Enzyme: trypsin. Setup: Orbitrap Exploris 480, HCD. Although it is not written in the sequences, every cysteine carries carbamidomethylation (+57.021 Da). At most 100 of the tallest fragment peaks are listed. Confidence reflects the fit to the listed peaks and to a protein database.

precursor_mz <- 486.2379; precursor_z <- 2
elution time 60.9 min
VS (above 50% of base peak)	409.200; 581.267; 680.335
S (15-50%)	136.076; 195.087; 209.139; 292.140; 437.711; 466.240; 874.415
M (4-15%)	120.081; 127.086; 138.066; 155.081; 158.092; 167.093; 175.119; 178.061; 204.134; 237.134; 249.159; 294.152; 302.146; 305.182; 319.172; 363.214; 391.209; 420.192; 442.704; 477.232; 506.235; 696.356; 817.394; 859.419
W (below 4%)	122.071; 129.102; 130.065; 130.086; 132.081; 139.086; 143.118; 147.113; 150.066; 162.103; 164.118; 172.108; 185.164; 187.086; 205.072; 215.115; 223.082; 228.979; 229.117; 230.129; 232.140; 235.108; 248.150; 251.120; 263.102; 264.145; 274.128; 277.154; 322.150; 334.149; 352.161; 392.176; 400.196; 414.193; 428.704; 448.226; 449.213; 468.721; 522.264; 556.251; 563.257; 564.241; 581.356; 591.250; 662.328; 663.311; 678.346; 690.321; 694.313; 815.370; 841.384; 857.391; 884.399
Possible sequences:
#1 PGHVDFSGR, 99%
Modified residues: none | Formula: C42H62N14O13 | Monoisotopic mass: 970.4621 Da | Mass error: -0.9 ppm | Bonds covered: 8 of 8 | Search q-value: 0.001 | Neutral mass: 970.461 Da
Interpreted peaks: 680.335 y6 | 581.267 y5 | 409.200 y7^2 | 466.240 y4 | 292.140 b3 | 195.087 int. GH | 874.415 y8 | 437.711 y8^2 | 209.139 int. HV-28 | 237.134 int. HV | 817.394 y7 | 175.119 y1 | 167.093 int. GH-28 | 363.214 a4 | 158.092 y1-17 | 319.172 y3 | 120.081 Imm-F | 391.209 b4 | 155.081 b2 | 302.146 y3-17 | 506.235 b5 | 127.086 a2 | 477.232 precursor-18^2 | 264.145 a3 | 564.241 y5-17 | 215.115 y2-17 | 352.161 int. HVD | 449.213 y4-17 | 232.140 y2 | 663.311 y6-17 | 235.108 int. FS | 662.328 y6-18 | 563.257 y5-18 | 274.128 b3-18 | 263.102 int. DF | 448.226 y4-18 | 857.391 y8-17 | 428.704 y8-18^2 | 400.196 y7-18^2